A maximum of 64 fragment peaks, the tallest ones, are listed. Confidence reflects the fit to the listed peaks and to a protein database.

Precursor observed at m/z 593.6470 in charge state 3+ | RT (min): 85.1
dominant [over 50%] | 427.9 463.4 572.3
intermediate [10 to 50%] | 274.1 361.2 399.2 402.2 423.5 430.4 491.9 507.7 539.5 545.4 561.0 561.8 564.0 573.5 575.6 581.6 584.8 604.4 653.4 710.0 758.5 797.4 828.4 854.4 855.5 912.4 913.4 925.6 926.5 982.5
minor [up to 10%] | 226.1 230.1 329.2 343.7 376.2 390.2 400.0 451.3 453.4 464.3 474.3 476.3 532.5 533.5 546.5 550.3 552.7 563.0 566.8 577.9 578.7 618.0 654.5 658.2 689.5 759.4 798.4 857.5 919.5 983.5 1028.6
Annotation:
361.2 → y3
474.3 → y4
545.4 → y5
658.2 → y6
828.4 → y8
925.6 → y9
463.4 → y9++
982.5 → y10
491.9 → y10++
604.4 → y12++
689.5 → y14++
402.2 → b2
572.3 → b4
797.4 → b6
854.4 → b7
427.9 → b7++
476.3 → b8++
618.0 → b11++
653.4 → b12++
710.0 → b13++
546.5 → y5 13C
573.5 → b4 13C
798.4 → b6 13C
855.5 → b7 13C
926.5 → y9 13C
983.5 → y10 13C
Candidates, best first: {"[+229.1629]-GDP[+15.9949]GPQGPP[+15.9949]GLALGER": "likely"}
Precursor neutral mass: 1777.919 Da

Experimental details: Material from Mus musculus was analysed. Digest: trypsin. Instrument = Orbitrap Fusion Lumos; fragmentation = CID. Fragment masses are of low resolution, good to about 0.5 m/z.